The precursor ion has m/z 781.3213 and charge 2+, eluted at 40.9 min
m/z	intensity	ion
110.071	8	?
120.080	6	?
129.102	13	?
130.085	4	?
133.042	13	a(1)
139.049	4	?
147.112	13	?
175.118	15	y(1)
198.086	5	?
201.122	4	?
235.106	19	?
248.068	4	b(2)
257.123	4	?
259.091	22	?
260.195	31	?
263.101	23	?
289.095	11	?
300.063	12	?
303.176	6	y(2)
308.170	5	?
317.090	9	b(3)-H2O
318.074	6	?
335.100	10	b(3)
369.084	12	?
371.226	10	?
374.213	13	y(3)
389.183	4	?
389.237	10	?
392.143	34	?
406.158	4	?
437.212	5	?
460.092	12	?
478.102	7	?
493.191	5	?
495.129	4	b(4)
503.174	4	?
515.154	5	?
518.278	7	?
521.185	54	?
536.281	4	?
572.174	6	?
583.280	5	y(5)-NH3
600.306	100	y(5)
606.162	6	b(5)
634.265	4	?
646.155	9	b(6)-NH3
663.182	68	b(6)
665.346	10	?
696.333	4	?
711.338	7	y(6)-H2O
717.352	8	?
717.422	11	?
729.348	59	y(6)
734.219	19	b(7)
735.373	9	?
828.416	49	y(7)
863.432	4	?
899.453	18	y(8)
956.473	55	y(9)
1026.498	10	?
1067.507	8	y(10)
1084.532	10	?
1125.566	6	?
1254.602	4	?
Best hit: C(cam)SSC(cam)Q(-nh3)GAVEPEAQR
Probability: 35%

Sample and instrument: Derived from Sparus aurata. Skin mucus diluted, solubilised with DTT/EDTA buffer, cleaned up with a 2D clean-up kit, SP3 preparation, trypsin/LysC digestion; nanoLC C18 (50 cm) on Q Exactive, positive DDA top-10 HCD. Conditions of this sample: material: skin mucus; treatment: hypoxia. Proteins were cut into peptides with trypsin. The experiment used Q Exactive as its mass spectrometer.